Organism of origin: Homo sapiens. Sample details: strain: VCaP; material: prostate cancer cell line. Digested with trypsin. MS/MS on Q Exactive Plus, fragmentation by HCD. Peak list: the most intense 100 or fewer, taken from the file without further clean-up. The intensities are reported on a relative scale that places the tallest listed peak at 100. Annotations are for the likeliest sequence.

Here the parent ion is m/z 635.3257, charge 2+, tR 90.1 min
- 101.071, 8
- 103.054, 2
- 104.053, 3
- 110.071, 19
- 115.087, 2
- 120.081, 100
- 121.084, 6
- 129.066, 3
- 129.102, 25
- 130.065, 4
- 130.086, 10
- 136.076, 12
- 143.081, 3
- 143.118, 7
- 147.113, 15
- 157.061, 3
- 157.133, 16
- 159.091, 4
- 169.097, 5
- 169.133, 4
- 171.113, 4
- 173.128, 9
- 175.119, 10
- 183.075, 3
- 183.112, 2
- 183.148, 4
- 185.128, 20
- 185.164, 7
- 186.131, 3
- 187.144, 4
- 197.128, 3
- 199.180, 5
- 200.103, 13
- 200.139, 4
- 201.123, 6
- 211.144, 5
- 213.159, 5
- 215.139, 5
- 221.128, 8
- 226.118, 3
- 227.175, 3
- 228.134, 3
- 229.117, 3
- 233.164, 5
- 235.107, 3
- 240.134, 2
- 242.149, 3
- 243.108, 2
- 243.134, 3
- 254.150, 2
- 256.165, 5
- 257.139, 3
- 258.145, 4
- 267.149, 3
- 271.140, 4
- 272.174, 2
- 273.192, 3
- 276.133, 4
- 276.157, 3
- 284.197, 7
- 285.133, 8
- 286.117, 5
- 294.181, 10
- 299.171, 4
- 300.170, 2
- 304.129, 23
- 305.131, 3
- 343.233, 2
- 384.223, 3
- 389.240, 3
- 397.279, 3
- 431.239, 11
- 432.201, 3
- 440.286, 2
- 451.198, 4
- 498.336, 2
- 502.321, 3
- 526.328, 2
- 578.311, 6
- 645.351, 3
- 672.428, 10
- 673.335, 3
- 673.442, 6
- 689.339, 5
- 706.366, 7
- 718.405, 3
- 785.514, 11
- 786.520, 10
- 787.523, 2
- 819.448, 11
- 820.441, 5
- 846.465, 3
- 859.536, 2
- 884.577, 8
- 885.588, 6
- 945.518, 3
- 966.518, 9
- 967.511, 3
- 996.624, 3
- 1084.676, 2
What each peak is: 147.113 is y(1) +K; 294.181 is y(2) +F; 431.239 is y(3) +H; 578.311 is y(4) +F; 706.366 is y(5) +Q; 819.448 is y(6) +L; 966.518 is y(7) +F; 157.061 is b(1) +(fo)-Q; 304.129 is b(2) +F; 451.198 is b(3) +F; 129.102 is y(1)-H2O; 130.086 is y(1)-NH3; 689.339 is y(5)-NH3; 286.117 is b(2)-H2O; 129.066 is a(1); 276.133 is a(2); 432.201 is internal FHF; 101.071 is imm. Q; 110.071 is imm. H; 120.081 is imm. F; 121.084 is imm. F isotope; 305.131 is b(2) isotope
Interpretation: (fo)-QFFLQFHFK
Confidence: 0.90
PTMs: formylation on the N-terminus | Formula: C65H84N14O13 | Error: +2.1 ppm | Explained intensity: 44% | Bonds covered: 8 of 8 | Organism: Homo sapiens